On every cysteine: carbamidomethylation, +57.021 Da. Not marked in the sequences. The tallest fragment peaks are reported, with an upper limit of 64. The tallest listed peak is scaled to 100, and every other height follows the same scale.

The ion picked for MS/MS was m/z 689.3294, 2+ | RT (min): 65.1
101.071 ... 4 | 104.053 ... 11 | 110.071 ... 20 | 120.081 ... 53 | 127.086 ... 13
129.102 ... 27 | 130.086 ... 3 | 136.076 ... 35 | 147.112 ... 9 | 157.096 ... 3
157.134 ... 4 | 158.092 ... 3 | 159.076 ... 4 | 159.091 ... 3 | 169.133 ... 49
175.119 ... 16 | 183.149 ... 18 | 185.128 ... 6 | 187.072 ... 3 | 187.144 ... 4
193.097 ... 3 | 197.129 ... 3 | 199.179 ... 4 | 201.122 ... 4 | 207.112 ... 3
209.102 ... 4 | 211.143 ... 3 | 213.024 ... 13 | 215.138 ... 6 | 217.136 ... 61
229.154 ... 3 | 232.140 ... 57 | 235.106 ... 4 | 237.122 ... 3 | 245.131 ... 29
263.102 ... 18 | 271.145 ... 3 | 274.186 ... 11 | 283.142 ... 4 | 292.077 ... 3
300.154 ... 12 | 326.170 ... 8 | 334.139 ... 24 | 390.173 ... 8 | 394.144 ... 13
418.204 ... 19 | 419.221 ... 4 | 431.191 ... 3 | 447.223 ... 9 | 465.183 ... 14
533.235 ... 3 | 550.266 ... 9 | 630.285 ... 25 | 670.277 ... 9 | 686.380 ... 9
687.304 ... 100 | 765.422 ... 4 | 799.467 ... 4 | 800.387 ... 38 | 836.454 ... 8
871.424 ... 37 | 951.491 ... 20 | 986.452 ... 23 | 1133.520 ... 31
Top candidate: IMFDAIGPDADGR (prob. 0.99)
Mods: none
Chemical formula: C59H92N16O20S
Calculated monoisotopic mass: 1376.6395 Da
Error: +3.5 ppm
Share of listed intensity explained: 65%
From protein: Sarcoplasmic calcium-binding protein (DPMN_026691, A0A9D4RCU4)
Residues: 140-152
Species: Dreissena polymorpha
Measured neutral mass: 1376.644 Da
Stretches of unproven order: I1-M2, A10-D11
Identified fragments: imm M (104.053); imm F (120.081); internal AI-CO (157.134); y1-NH3 (158.092); internal DA-CO (159.076); y1 (175.119); internal AI (185.128); internal DA (187.072); a2 (217.136); y2 (232.140); internal FD-CO (235.106); b2 (245.131); internal FD (263.102); internal DAI (300.154); internal FDA (334.139); internal MFD (394.144); y4 (418.204); internal FDAI (447.223); internal MFDA (465.183); y5 (533.235); y6 (630.285); y7-NH3 (670.277); y7 (687.304); y8 (800.387); y9 (871.424); y10 (986.452); y11 (1133.520)

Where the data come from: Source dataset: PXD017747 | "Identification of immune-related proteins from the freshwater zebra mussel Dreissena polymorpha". The sample analysed here came from Dreissena polymorpha. Protease for the digest: trypsin. Mass spectrometer used: Q Exactive HF.